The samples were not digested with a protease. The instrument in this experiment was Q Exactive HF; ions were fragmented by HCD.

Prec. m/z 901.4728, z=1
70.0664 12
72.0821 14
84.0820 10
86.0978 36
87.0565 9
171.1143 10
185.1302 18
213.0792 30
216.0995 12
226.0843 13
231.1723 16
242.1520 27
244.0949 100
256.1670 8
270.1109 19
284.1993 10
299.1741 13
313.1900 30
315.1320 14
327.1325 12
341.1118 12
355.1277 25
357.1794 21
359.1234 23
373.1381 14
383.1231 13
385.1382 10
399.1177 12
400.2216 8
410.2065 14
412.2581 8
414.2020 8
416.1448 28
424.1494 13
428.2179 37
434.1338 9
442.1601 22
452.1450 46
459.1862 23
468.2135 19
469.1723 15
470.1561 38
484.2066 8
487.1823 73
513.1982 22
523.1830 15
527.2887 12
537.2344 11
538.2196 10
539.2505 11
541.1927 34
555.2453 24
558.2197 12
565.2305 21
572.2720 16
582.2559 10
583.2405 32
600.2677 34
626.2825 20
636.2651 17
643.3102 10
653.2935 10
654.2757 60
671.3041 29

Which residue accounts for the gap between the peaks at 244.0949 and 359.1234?
Gap of 115.0285 observed, consistent with residue mass 115.0269 for aspartate (D).

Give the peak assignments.
ion	m/z
y2	231.1723
b2	244.0949
b3	359.1234
b4	416.1448
b5	487.1823
b6	600.2677
b7	671.3041
y3-H2O	284.1993
b4-NH3	399.1177
b5-H2O	469.1723
b5-NH3	470.1561
b6-H2O	582.2559
b6-NH3	583.2405
b7-H2O	653.2935
b7-NH3	654.2757
a1	87.0565
a2	216.0995
a5	459.1862
a6	572.2720
a7	643.3102
int. AV	171.1143
int. AL	185.1302
int. GAL	242.1520
int. ALA	256.1670
int. GALA	313.1900
int. DGAL	357.1794
int. EDGA	373.1381
imm. V	72.0821
imm. L/I	86.0978

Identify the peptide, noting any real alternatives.
NEDGALAVL
How sure: 95%

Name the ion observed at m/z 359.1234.
Assignment for m/z 359.1234: b3, i.e. the first 3 residues (NED), charge 1+.

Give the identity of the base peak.
The peak at m/z 244.0949 is the ion b2, which here means the first 2 residues (NE), charge 1+.

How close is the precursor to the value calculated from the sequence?
Taking 901.4625 as the calculated m/z, the error equals +11.4 ppm.